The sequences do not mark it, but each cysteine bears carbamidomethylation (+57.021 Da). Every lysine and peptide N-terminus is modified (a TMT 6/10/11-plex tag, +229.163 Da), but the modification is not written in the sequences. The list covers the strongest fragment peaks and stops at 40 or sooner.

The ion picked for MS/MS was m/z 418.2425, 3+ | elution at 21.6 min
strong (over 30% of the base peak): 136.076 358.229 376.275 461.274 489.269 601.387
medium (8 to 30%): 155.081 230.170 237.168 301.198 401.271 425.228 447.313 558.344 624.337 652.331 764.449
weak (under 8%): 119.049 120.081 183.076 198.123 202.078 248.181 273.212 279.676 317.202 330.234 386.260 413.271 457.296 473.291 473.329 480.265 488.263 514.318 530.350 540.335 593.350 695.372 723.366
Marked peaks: 376.275 = y1+; 447.313 = y2+; 530.350 = y3+; 601.387 = y4+; 301.198 = y4++; 764.449 = y5+; 358.229 = b2+; 489.269 = b3+; 652.331 = b4+; 723.366 = b5+; 273.212 = a1+; 330.234 = a2+; 461.274 = a3+; 624.337 = a4+; 695.372 = a5+; 155.081 = internal AT[-18.0106]; 136.076 = imm(Y); 230.170 = whole tag
Proposed peptide: AGMYAT[-18.0106]AK, 0.90
Mods: dehydration on T6 | Error: +0.4 ppm | Bond coverage: 6 of 7 | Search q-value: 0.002 | From protein: Efflux RND transporter periplasmic adaptor subunit (EU348_15830, A0A411DQB9) | Measured neutral mass: 1251.706 Da

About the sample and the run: Taxon: Chryseobacterium sp. P567. Recorded for this sample: strain: WX1; material: cells; time: 24 h; medium: doxycycline degradation medium. Protease: trypsin. MS instrument: Orbitrap Exploris 480 | fragmentation: HCD.